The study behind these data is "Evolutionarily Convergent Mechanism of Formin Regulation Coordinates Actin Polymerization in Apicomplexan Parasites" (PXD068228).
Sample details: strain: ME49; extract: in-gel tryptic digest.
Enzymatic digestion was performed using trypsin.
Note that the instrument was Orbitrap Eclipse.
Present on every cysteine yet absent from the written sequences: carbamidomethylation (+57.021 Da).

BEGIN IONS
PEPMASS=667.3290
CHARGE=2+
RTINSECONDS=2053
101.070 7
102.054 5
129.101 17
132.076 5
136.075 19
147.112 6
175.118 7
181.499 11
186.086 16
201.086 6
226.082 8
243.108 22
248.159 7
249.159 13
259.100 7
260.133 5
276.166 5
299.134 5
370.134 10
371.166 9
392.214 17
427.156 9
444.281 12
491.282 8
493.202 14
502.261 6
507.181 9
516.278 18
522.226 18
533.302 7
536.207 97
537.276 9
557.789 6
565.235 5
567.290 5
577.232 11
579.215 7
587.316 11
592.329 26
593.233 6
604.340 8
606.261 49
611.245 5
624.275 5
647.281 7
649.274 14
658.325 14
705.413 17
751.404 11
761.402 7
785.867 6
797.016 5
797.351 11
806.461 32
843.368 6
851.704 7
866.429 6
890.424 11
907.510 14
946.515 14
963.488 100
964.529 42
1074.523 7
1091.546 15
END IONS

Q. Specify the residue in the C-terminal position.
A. That is arginine (R).

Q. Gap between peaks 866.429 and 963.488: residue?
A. The two peaks differ by 97.059; this matches proline (P), residue mass 97.053.

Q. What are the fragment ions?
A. y1 +R = 175.118, y5 = 533.302, y6 +A = 604.340, y7 +F = 751.404, y8 +D = 866.429, y9 +P = 963.488, y10 +Q = 1091.546, b2 +NQ = 243.108, b3 +Q = 371.166, y5-NH3 = 516.278, y6-NH3 = 587.316, y10-NH3 = 1074.523, y10-H2O++ = 537.276, b2-NH3 = 226.082, b5-H2O = 565.235, parent-H2O++ = 658.325, immonium Q = 101.070

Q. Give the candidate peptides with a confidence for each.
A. NQQPDFAASTVR [almost certain]